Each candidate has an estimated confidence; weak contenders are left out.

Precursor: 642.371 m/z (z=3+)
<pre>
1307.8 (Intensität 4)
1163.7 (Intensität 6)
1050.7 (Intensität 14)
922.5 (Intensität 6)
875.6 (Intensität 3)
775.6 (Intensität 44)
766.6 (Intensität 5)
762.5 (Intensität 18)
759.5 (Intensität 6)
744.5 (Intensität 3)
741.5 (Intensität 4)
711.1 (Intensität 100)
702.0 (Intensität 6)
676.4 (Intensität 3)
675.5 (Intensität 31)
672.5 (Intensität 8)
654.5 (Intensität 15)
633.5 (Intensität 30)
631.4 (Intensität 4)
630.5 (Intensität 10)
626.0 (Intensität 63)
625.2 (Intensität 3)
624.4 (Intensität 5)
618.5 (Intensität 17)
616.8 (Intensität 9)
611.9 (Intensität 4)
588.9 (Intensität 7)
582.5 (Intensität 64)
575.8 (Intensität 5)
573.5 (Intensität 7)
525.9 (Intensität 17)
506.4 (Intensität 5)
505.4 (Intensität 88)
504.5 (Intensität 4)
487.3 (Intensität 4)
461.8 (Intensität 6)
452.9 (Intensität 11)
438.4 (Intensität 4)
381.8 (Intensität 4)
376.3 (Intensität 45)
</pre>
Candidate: [TMT6plex]-LESLSYQLSGLQ[Deamidated]K[TMT6plex]
Est. probability: 0.99
Modified residues: a TMT 6/10/11-plex tag on the N-terminus, deamidation on Q12 and a TMT 6/10/11-plex tag on K13; Molecular formula: C81[13C]8H147N17[15N]2O27; Calculated monoisotopic mass: 1924.0923 Da; Explained intensity: 90%; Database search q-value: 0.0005; Protein: Lamin-B2 (LMNB2, Q03252); Observed mass: 1924.091 Da; Residues the ladder does not order: L1-L4
Labelled peaks: [(376.3, "y1"), (381.8, "y5++"), (438.4, "y6++"), (452.9, "b6-H2O++"), (461.8, "b6++"), (487.3, "y2-H2O"), (505.4, "y2"), (506.4, "y2 M+1"), (525.9, "b7++"), (573.5, "b8-H2O++"), (582.5, "b8++"), (616.8, "b9-H2O++"), (618.5, "y3"), (626.0, "b9++"), (654.5, "b4-H2O or b10++"), (672.5, "b4"), (675.5, "y4"), (676.4, "y4 M+1"), (702.0, "b11-H2O++"), (711.1, "b11++"), (741.5, "b5-H2O"), (744.5, "y5-H2O"), (759.5, "b5"), (762.5, "y5"), (766.6, "b12-H2O++"), (775.6, "b12++"), (875.6, "y6"), (922.5, "b6"), (1050.7, "b7"), (1163.7, "b8"), (1307.8, "b10")]

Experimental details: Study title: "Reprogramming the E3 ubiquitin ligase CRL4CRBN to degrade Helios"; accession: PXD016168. The sample derives from Homo sapiens. Recorded for this sample: run type: fraction series; strain: Jurkat; material: cells; health: T-cell acute lymphoblastic leukemia cell line; time: 4 hours; tmt channels: vehicle (DMSO) x3, ALV1 1 µM, ALV2 1 µM; fraction: 13. Enzymatic digestion was performed using trypsin. Instrument: Orbitrap Fusion Lumos; fragmentation: CID. MS2 resolution: low (0.5 m/z tolerance).